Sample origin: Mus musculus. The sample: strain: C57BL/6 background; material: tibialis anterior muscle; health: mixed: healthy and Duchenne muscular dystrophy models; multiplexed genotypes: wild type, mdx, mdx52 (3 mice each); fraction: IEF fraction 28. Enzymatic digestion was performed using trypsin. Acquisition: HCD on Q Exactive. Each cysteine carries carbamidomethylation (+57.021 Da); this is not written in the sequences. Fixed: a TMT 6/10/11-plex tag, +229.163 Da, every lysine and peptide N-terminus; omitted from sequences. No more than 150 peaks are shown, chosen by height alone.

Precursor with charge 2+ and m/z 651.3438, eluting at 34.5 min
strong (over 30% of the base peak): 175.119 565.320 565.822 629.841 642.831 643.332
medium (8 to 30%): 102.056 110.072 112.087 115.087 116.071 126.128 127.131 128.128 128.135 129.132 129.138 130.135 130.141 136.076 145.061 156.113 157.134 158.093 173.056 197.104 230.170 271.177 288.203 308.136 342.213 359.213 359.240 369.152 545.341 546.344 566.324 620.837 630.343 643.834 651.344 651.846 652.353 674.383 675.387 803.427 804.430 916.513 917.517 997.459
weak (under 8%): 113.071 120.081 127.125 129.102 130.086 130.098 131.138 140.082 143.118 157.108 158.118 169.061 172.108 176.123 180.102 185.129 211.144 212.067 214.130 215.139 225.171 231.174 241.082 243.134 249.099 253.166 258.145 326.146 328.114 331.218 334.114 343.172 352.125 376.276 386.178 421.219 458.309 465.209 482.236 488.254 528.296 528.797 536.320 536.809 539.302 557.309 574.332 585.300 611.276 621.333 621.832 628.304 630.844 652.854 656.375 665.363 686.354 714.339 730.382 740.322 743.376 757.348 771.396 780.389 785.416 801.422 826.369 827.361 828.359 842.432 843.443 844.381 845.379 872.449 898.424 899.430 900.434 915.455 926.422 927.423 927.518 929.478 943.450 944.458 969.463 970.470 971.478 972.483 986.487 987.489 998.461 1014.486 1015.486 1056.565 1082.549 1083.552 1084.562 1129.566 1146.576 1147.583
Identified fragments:
y1 +R 175.119
y2 +L 288.203
b1 +E 359.213
b2 +E 488.254
b4 +IE 730.382
y1-18 157.108
y1-17 158.093
y2-17 271.177
a1 331.218
parent-17^2+ 642.831
parent^2+ 651.344
imm E 102.056
imm H 110.072
imm R-17 112.087
whole tag 230.170
tag reporter 126.128
tag reporter 127.125
tag reporter 127.131
tag reporter 128.128
tag reporter 128.135
tag reporter 129.132
tag reporter 129.138
tag reporter 130.135
tag reporter 130.141
tag reporter 131.138
y1 isotope 176.123
whole tag isotope 231.174
parent-17^2+ isotope 643.332
parent-17^2+ 2nd isotope 643.834
parent^2+ isotope 651.846
parent^2+ 2nd isotope 652.353
parent^2+ 3rd isotope 652.854
First choice: EEIEM[Oxidation]HLR
Estimated confidence: good, 95%
PTMs: oxidation on M5; Chemical formula: C52[13C]4H93N14[15N]O18S; Calculated monoisotopic mass: 1300.6648 Da; Error: +6.3 ppm; Intensity explained: 40%; Bond coverage: 5 of 7; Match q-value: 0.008; Neutral mass: 1300.673 Da